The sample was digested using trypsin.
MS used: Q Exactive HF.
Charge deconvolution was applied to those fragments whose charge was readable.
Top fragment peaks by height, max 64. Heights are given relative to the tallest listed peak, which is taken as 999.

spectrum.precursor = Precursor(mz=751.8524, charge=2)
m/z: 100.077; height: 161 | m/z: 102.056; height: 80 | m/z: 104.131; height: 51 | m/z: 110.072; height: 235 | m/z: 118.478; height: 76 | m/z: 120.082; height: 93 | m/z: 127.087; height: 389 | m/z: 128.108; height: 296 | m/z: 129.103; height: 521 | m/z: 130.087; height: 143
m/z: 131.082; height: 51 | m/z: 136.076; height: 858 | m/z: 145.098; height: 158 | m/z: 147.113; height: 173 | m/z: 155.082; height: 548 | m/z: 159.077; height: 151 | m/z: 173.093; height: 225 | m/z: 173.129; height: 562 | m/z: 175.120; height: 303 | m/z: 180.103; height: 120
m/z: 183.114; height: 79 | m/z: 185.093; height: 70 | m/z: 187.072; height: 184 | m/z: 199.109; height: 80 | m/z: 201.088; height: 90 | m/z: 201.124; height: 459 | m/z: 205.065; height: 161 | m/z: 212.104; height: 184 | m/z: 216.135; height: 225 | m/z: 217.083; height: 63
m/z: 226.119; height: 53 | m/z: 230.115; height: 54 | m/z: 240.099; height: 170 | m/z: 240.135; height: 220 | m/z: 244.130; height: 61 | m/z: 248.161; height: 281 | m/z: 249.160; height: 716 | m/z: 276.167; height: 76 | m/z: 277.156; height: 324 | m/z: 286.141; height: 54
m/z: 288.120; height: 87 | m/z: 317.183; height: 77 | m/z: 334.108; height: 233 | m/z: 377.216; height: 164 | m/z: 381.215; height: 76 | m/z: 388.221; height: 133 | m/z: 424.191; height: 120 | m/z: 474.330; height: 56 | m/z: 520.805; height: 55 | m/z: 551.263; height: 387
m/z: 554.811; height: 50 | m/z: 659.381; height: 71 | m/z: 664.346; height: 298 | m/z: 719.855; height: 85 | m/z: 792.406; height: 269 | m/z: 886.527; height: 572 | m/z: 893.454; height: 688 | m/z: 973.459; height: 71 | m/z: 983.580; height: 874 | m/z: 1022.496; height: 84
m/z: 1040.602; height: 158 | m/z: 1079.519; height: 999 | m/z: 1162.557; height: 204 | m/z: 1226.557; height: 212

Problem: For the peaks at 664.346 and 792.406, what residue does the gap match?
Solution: Gap 128.060: glutamine (Q), residue mass 128.059.

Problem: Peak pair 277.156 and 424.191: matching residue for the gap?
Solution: The step is 147.035; methionine (M) with oxidation has residue mass 147.035 and matches it.

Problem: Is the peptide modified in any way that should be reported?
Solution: Yes. Reportable: oxidation on M3 and propionamide on C9.

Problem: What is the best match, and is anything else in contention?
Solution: YLM(ox)GETQLC(pam)TTR
P(correct): 0.90
Close rivals: -

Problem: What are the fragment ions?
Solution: 102.06 E immonium, 136.08 Y immonium, 175.12 y(1), 249.16 a(2), 276.17 y(2), 277.16 b(2), 288.12 int. GET, 334.11 int. M(ox)GE, 377.22 y(3), 424.19 b(3), 551.26 y(4), 664.35 y(5), 719.86 parent-CH4SO++, 792.41 y(6), 893.45 y(7), 1022.50 y(8), 1079.52 y(9), 1162.56 y(10)-CH4SO, 1226.56 y(10)

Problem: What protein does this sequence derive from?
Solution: rRNA-processing protein UTP23 homolog (Utp23, Q9CX11), residues 52 to 63.

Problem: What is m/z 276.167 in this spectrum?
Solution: The ion at m/z 276.167 is y(2), corresponding to the last 2 residues (TR), charge 1+.

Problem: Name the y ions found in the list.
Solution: y1, y2, y3, y4, y5, y6, y7, y8, y9 and y10.